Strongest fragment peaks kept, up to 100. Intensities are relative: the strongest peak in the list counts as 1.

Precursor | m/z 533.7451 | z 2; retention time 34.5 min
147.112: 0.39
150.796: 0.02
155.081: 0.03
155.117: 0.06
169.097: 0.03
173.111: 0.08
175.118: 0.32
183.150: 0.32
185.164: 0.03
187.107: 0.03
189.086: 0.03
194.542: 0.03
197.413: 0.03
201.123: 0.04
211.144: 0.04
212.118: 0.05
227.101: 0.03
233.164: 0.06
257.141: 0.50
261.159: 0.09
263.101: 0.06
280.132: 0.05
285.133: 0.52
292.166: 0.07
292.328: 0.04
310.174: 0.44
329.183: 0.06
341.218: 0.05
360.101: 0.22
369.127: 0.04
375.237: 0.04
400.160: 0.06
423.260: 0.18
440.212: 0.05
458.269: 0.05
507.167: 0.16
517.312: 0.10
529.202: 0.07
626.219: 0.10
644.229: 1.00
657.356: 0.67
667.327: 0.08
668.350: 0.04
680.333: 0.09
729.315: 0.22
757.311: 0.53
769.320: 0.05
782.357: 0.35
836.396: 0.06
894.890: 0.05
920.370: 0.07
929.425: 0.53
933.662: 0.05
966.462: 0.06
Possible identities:
  HFDEDLYK | 0.99
Monoisotopic mass: 1065.4767 Da; Precursor mass error: -1.0 ppm; Cleavages seen: 7 of 7; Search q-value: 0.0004; Precursor neutral mass: 1065.476 Da
Peak annotations: b5 at 644.229; b6 at 757.311; y7 at 929.425; b2 at 285.133; a2 at 257.141; y2 at 310.174; y1 at 147.112; y6 at 782.357; a6 at 729.315; internal DED at 360.101; y3 at 423.260; internal FDED at 507.167; b5-18 at 626.219; y5 at 667.327; b4 at 529.202; y2-18 at 292.166; b7 at 920.370; b3 at 400.160; internal FD at 263.101

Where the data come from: The sample originates from Arabidopsis thaliana. The proteins underwent trypsin digestion.